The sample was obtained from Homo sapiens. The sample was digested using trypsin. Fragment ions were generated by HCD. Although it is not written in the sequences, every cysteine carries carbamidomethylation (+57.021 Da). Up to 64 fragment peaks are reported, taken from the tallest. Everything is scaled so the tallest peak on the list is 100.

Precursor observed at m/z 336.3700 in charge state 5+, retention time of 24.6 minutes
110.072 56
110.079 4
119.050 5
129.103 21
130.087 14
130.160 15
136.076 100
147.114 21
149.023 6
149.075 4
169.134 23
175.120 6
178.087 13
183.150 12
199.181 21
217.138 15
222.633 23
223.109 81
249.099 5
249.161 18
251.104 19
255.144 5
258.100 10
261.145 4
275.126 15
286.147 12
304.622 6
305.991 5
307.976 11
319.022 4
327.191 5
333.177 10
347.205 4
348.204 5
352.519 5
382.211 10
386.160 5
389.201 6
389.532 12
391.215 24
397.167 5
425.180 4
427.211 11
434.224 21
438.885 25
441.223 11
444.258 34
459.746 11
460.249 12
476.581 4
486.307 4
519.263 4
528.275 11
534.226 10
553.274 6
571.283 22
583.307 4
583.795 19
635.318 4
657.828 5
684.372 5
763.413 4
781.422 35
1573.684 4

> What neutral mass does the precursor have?
1676.814 Da [(m/z − 1.00728) × 5].

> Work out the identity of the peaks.
y1+ +K = 147.114, y3+ +GE = 333.177, y4+ +T = 434.224, y5+ +H = 571.283, y5++ = 286.147, y6+ +I = 684.372, y7+ +P = 781.422, y7++ = 391.215, y7+++ = 261.145, y8++ +H = 459.746, y9++ +H = 528.275, y9+++ = 352.519, y11++ +MQ = 657.828, y11+++ = 438.885, y12+++ +L = 476.581, b2+ +SY = 251.104, y1-H2O+ = 129.103, y1-NH3+ = 130.087, y5-H2O+ = 553.274, y7-H2O+ = 763.413, y7-H2O++ = 382.211, y10-NH3++ = 583.795, a2+ = 223.109, int. HH = 275.126, int. HPI = 348.204, int. MQH = 397.167, int. HTGE = 425.180, int. MQHH = 534.226, int. PIHTGE = 635.318, imm H = 110.072, imm Y = 136.076, y8++ iso1 = 460.249

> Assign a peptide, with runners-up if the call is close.
SYLMQHHPIHTGEK, probability 99%

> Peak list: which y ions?
y1, y3, y4, y5, y6, y7, y8, y9, y11 and y12.

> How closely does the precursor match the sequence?
Calculation gives m/z 336.3691, hence an error of +2.6 ppm.

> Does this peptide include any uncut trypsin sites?
Zero.

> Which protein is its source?
Zinc finger protein 550 (ZNF550, Q7Z398), residues 272 to 285.